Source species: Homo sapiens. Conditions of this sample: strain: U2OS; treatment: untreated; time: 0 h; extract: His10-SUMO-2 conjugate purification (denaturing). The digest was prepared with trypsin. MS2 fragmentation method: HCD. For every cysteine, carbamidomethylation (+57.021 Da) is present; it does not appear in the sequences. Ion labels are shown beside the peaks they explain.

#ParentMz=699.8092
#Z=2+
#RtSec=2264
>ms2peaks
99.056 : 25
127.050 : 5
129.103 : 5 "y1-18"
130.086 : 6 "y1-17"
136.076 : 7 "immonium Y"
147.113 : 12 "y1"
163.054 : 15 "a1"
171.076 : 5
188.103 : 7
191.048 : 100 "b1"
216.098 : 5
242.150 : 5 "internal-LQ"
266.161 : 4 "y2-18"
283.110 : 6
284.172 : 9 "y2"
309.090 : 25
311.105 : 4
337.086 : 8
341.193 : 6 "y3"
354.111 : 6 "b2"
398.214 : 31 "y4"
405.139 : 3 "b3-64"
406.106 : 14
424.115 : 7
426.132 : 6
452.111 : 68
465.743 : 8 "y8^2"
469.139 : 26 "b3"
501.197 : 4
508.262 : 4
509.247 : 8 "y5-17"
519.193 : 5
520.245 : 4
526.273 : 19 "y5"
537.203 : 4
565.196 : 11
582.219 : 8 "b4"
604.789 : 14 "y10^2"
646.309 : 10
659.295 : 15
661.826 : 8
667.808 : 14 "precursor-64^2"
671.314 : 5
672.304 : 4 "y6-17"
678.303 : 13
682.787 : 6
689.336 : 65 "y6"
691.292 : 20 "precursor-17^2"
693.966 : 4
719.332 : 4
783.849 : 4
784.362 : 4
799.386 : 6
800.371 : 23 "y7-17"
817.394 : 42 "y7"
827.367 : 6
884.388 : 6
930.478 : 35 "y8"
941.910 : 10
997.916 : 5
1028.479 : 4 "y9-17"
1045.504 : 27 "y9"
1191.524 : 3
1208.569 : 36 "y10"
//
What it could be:
* [Carbamyl]-M[Oxidation]YDLQYQGGHK 99%
Molecular formula: C60H87N17O20S
Calculated mass: 1397.6034 Da
Precursor mass error: +0.3 ppm
Matched intensity: 63%
Bonds covered: 10 of 10
Protein: E3 SUMO-protein ligase CBX4 (CBX4, O00257)
Precursor neutral mass: 1397.604 Da